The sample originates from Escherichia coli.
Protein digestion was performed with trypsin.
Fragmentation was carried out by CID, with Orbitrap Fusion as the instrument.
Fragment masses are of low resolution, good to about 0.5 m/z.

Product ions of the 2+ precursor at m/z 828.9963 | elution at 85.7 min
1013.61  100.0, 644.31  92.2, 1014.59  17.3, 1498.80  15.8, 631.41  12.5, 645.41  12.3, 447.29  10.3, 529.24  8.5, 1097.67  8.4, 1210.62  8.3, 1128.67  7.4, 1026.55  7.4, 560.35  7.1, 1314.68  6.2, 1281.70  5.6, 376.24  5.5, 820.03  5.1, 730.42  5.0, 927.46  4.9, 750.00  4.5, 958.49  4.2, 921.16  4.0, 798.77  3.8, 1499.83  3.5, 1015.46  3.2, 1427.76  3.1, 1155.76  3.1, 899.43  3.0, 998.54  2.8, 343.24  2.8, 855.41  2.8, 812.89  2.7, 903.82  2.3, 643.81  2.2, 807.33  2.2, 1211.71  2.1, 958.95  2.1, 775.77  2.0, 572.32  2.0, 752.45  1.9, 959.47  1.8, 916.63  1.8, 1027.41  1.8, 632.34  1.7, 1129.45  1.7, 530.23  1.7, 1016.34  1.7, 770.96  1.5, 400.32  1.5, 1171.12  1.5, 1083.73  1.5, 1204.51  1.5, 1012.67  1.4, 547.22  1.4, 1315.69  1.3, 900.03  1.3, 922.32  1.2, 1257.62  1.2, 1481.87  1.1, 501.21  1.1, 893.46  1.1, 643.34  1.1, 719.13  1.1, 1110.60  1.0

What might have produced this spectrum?
(+229.16)-LGEDPWVAIAK(+229.16) (0.99)

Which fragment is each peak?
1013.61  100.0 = y7+, 644.31  92.2 = b4+, 1014.59  17.3 = y7+ isotope, 1498.80  15.8 = n/a, 631.41  12.5 = y4+, 645.41  12.3 = b4+ isotope, 447.29  10.3 = y2+, 529.24  8.5 = b3+, 1097.67  8.4 = b8+, 1210.62  8.3 = b9+, 1128.67  7.4 = y8+, 1026.55  7.4 = b7+, 560.35  7.1 = y3+, 1314.68  6.2 = y10+, 1281.70  5.6 = b10+, 376.24  5.5 = y1+, 820.03  5.1 = precursor-H2O++, 730.42  5.0 = y5+, 927.46  4.9 = b6+, 750.00  4.5 = n/a, 958.49  4.2 = n/a, 921.16  4.0 = n/a, 798.77  3.8 = n/a, 1499.83  3.5 = n/a, 1015.46  3.2 = n/a, 1427.76  3.1 = n/a, 1155.76  3.1 = n/a, 899.43  3.0 = n/a, 998.54  2.8 = a7+, 343.24  2.8 = b1+, 855.41  2.8 = n/a, 812.89  2.7 = n/a, 903.82  2.3 = n/a, 643.81  2.2 = n/a, 807.33  2.2 = n/a, 1211.71  2.1 = b9+ isotope, 958.95  2.1 = n/a, 775.77  2.0 = n/a, 572.32  2.0 = n/a, 752.45  1.9 = n/a, 959.47  1.8 = n/a, 916.63  1.8 = n/a, 1027.41  1.8 = b7+ isotope, 632.34  1.7 = y4+ isotope, 1129.45  1.7 = n/a, 530.23  1.7 = b3+ isotope, 1016.34  1.7 = n/a, 770.96  1.5 = n/a, 400.32  1.5 = n/a, 1171.12  1.5 = n/a, 1083.73  1.5 = n/a, 1204.51  1.5 = n/a, 1012.67  1.4 = n/a, 547.22  1.4 = n/a, 1315.69  1.3 = y10+ isotope, 900.03  1.3 = n/a, 922.32  1.2 = n/a, 1257.62  1.2 = n/a, 1481.87  1.1 = n/a, 501.21  1.1 = n/a, 893.46  1.1 = n/a, 643.34  1.1 = n/a, 719.13  1.1 = n/a, 1110.60  1.0 = n/a

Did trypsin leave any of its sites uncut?
Count: 0.

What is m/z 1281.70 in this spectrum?
m/z 1281.70: b10+, the first 10 residues (LGEDPWVAIA), charge 1+.